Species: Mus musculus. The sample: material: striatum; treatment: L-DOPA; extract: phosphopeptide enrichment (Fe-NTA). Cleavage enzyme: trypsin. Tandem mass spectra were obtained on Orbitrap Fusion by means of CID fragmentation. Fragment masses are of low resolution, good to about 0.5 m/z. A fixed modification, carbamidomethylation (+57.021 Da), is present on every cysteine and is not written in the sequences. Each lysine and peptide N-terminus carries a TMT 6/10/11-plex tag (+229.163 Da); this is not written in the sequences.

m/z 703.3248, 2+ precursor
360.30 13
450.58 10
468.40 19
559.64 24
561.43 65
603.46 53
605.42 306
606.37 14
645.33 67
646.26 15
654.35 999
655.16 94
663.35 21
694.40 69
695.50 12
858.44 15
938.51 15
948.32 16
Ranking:
- HTPEAGGS[Phospho]GQR, probability 50%
- HT[Phospho]PEAGGSGQR, probability 40%
The site of the modification is ambiguous.
Species: Mus musculus
Peak identities for the leading candidate: y3 360.30; precursor-H3PO4++ 654.35